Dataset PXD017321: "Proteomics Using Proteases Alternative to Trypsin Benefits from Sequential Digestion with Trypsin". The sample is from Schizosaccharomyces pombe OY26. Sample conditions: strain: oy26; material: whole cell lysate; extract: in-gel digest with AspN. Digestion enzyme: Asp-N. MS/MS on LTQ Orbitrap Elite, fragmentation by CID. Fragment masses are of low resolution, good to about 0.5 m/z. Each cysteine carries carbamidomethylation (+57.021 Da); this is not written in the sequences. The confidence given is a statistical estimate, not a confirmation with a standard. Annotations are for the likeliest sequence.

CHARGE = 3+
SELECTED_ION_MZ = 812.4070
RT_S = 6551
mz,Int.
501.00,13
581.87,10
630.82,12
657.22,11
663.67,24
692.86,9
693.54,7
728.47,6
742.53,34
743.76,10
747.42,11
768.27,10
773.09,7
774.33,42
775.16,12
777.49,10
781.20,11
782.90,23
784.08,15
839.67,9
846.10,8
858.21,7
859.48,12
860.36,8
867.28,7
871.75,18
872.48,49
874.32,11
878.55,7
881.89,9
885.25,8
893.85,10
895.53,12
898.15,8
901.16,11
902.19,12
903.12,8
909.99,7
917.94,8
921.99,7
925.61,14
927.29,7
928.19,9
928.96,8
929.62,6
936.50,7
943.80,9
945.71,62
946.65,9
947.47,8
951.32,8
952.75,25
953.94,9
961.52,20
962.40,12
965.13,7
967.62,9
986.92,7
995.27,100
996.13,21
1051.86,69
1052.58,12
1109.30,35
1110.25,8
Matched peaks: 774.33 [y20^3], 501.00 [b8^2], 692.86 [b12^2], 742.53 [b13^2 +V], 945.71 [b16^2 +QMF], 995.27 [b17^2 +V], 1051.86 [b18^2 +L], 1109.30 [b19^2 +D], 936.50 [b16-18^2]
Best match: DM[Oxidation]IQRRALPTDAVQMFVLDEA
Estimated confidence: 90%
Mods: oxidation on M2 | Chemical formula: C104H171N29O34S2 | Calculated mass: 2434.1985 Da | Share of listed intensity explained: 37% | Backbone bonds with an ion: 8 of 20 | From protein: ATP-dependent RNA helicase eIF4A (tif1, P47943) | Location: 150-170 | Observed mass: 2434.199 Da | Order not fixed by the main ion series: M2-L8, P9-A12, Q14-F16, E20-A21